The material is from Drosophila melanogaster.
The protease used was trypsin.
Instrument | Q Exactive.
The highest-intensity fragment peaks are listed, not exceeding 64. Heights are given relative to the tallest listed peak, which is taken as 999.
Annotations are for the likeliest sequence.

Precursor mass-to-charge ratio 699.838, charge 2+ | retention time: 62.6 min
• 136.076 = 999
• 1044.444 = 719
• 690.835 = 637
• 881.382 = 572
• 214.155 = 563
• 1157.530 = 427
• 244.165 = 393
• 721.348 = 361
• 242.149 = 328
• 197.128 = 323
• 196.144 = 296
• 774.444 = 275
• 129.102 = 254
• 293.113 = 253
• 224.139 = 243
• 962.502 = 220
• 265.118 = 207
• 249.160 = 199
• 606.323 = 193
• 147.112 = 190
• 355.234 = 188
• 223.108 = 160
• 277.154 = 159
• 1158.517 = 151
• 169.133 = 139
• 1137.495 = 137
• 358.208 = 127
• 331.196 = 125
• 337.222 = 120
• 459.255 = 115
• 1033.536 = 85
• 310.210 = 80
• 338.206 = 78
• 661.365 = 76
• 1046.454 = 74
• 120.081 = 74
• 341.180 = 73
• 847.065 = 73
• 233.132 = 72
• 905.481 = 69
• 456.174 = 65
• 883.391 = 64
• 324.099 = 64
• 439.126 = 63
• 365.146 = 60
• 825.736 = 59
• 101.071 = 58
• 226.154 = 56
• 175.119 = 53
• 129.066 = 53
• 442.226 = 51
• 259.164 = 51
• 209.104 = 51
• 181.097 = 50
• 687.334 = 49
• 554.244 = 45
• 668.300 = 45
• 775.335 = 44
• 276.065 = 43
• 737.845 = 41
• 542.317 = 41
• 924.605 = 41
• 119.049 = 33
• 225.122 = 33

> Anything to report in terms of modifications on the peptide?
Yes, modified as follows: carbamidomethylation on C5.

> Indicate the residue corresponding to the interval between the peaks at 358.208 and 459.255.
The observed gap, 101.047, agrees with the residue mass of threonine (T), 101.048.

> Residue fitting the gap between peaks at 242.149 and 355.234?
Gap 113.085: leucine or isoleucine (L/I), residue mass 113.084.

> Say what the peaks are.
{"y1+ +K": 147.112, "y2+ +P": 244.165, "y3+ +N": 358.208, "y4+ +T": 459.255, "y5+ +F": 606.323, "y6+ +D": 721.348, "y7+ +C[+57.0215]": 881.382, "y8+ +Y": 1044.444, "y9+ +I": 1157.530, "b2+ +QL": 242.149, "b3+ +I": 355.234, "y1-H2O+": 129.102, "y2-H2O+": 226.154, "y3-NH3+": 341.180, "y4-NH3+": 442.226, "b2-H2O+": 224.139, "b2-NH3+": 225.122, "b3-H2O+": 337.222, "b3-NH3+": 338.206, "b9-H2O+": 1137.495, "a1+": 101.071, "a2+": 214.155, "parent-H2O++": 690.835, "int. IY-CO": 249.160, "int. C[+57.0215]D": 276.065, "int. IY": 277.154, "int. YC[+57.0215]": 324.099, "int. YC[+57.0215]D": 439.126, "imm. F": 120.081, "imm. Y": 136.076}

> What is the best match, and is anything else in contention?
#1 QLIYC[+57.0215]DFTNPK, 0.99
Another precursor seems to contribute: SYNAGMLTALSNR, charge 2, m/z 699.35; its peaks: y1+ 175.119, b3+ 365.146, y6+ 661.365, y7+ 774.444, y8+ 905.481, y9+ 962.502